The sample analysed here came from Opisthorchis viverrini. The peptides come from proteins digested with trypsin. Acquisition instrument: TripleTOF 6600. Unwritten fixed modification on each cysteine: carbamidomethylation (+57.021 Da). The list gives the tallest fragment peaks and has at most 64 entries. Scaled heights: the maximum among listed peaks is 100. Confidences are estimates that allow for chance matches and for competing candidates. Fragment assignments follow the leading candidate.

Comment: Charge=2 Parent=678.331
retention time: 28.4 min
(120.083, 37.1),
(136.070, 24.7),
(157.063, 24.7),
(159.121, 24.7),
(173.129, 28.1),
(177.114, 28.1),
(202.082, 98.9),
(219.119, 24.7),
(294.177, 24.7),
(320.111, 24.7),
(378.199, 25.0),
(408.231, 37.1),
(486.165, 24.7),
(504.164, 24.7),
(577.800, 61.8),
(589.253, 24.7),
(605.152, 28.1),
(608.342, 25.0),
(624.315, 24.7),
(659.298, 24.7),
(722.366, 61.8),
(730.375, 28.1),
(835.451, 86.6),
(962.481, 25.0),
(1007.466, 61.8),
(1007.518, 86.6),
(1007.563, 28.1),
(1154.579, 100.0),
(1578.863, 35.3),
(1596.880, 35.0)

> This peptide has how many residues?
12 residues long.

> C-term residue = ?
Lysine, i.e. K.

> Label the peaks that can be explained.
294.177 y_2, 408.231 y_3, 608.342 y_5, 835.451 y_7, 1007.518 y_9, 1154.579 y_10, 577.800 y_10^2, 202.082 b_2, 504.164 b_5-17, 120.083 immonium F

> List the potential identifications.
SNFGDLNSLNFK (very strong)

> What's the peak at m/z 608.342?
m/z 608.342 corresponds to y_5, i.e. the last 5 residues (SLNFK), charge 1+.

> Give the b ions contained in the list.
b2.

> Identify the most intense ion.
m/z 1154.579 = y_10; the last 10 residues (FGDLNSLNFK), charge 1+.